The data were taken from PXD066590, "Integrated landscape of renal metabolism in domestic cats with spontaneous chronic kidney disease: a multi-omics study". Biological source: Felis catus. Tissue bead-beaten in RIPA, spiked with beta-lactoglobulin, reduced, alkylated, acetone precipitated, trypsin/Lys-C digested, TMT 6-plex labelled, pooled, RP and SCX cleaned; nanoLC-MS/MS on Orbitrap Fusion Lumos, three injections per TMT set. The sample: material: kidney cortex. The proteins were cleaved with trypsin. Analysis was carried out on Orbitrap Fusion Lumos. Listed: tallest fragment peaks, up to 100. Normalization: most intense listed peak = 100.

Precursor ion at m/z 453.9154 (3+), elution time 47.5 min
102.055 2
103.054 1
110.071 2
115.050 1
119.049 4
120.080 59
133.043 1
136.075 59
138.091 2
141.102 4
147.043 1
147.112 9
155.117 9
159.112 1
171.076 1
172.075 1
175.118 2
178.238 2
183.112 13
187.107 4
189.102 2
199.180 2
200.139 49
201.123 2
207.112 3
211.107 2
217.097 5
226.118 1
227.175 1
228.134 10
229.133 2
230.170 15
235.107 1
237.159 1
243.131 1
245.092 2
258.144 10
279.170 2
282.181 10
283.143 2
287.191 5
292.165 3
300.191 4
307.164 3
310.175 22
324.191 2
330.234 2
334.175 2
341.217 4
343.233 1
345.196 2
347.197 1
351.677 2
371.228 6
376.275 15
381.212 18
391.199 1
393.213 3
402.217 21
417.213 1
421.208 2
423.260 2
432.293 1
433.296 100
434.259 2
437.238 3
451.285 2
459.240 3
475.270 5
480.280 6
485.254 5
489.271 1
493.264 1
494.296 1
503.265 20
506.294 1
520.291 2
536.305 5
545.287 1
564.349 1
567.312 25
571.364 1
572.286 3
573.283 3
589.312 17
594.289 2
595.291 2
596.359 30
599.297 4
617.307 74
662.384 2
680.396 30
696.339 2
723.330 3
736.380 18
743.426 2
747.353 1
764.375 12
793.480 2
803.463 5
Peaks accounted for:
ion	m/z
immonium F	120.080
immonium Y	136.075
tag ion	230.170
b1	287.191
y1	376.275
b2	402.217
y2	433.296
a3	475.270
b3-H2O	485.254
b3	503.265
a4	589.312
y3	596.359
b4-H2O	599.297
b4	617.307
a5	736.380
y4	743.426
b5-NH3	747.353
b5	764.375
Candidate: [+229.1629]-GDTNFYGK[+229.1629] 99%
Mods: a TMT 6/10/11-plex tag on the N-terminus and a TMT 6/10/11-plex tag on K8 | Chemical formula: C56[13C]8H96N12[15N]2O18 | Theoretical neutral mass: 1358.7236 Da | Precursor mass error: +0.6 ppm | Matched intensity: 56% | Backbone bonds with an ion: 7 of 7 | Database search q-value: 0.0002 | Protein's organism: Felis catus | Observed mass: 1358.724 Da | Order taken from the database: none